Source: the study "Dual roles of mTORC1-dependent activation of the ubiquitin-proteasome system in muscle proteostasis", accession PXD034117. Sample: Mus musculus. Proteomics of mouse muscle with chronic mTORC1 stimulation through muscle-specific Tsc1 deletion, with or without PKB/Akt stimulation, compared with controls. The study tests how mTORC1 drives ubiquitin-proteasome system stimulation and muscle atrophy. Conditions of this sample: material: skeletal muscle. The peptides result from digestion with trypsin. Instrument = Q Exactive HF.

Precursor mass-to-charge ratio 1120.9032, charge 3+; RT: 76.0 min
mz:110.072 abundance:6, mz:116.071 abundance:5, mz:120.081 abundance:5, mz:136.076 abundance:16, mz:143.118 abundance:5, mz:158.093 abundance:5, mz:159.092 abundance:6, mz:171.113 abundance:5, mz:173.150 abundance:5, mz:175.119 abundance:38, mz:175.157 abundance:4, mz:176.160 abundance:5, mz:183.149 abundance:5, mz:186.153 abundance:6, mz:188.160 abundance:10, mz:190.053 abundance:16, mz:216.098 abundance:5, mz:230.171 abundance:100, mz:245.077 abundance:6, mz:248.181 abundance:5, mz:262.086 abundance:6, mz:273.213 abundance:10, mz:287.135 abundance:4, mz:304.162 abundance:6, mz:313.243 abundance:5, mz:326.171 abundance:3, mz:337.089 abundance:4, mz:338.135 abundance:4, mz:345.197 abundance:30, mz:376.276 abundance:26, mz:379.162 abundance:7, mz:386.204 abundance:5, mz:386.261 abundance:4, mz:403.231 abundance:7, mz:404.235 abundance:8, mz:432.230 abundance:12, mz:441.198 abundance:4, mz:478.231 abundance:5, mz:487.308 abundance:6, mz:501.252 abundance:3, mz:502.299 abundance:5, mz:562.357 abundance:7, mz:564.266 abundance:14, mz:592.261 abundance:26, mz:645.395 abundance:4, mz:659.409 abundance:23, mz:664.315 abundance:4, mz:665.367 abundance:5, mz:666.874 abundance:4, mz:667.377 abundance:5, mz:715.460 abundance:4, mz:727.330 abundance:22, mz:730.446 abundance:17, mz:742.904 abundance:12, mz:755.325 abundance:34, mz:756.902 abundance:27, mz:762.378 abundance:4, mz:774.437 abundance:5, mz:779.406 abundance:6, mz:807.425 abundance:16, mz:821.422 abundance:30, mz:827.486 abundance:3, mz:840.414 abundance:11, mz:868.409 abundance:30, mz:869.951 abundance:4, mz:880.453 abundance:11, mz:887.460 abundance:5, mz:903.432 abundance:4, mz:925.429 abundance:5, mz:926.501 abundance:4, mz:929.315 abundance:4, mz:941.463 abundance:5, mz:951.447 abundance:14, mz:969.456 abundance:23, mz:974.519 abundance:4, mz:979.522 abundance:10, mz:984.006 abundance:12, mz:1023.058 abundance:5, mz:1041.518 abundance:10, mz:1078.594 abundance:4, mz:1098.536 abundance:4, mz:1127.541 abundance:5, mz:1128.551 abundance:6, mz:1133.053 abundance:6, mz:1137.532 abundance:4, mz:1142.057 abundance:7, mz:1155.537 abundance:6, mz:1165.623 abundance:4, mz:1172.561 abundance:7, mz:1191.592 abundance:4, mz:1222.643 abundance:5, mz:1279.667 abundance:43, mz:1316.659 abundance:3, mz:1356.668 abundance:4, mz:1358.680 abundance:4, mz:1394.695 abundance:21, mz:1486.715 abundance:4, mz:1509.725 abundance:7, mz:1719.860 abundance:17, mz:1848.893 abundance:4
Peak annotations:
y(1) +R: 175.119
y(2) +E: 304.162
y(3) +V: 403.231
y(4) +V: 502.299
y(5) +Y: 665.367
y(6) +N: 779.406
y(7) +T: 880.453
y(8) +V: 979.522
y(9) +V: 1078.594
y(10) +S: 1165.623
y(11) +G: 1222.643
y(12) +G: 1279.667
y(13) +D: 1394.695
y(14) +D: 1509.725
y(16) +PL: 1719.860
y(17) +E: 1848.893
b(1) +[TMT6plex]-D: 345.197
b(2) +S: 432.230
b(3) +C[Carbamidomethyl]: 592.261
b(4) +Y: 755.325
b(5) +L: 868.409
b(6) +T: 969.456
b(7) +W: 1155.537
b(8)^2 +K[TMT6plex]: 756.902
b(9)^2 +E: 821.422
b(10)^2 +P: 869.951
b(12)^2 +LD: 984.006
b(13)^2 +D: 1041.518
b(15)^2 +GG: 1098.536
b(16)^2 +S: 1142.057
b(17)^2 +V: 1191.592
y(1)-NH3: 158.093
y(2)-NH3: 287.135
y(3)-NH3: 386.204
y(6)-NH3: 762.378
b(6)-H2O: 951.447
b(7)-H2O: 1137.532
b(16)-H2O^2: 1133.053
a(2): 404.235
a(3): 564.266
a(4): 727.330
a(5): 840.414
a(6): 941.463
a(7): 1127.541
internal TN: 216.098
internal PLD: 326.171
internal TNY: 379.162
internal PLDD: 441.198
internal VTNY: 478.231
internal K[TMT6plex]E: 487.308
internal TWK[TMT6plex]: 645.395
internal TWK[TMT6plex]E: 774.437
imm(Y): 136.076
imm(W): 159.092
cleaved tag: 230.171
a(7) M+1: 1128.551
Interpretation: [TMT6plex]-DSC[Carbamidomethyl]YLTWK[TMT6plex]EPLDDGGSVVTNYVVER
Conf.: confident
Mods: a TMT 6/10/11-plex tag on the N-terminus, carbamidomethylation on C3 and a TMT 6/10/11-plex tag on K8 | Calculated monoisotopic mass: 3359.6750 Da | Share of listed intensity explained: 71% | Cleavages seen: 24 of 24 | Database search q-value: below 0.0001 | From protein: Titin (Ttn, A2ASS6) | Location: 19113-19137 | Protein's organism: Mus musculus | Neutral mass: 3359.688 Da | Residues whose order the peaks leave open: none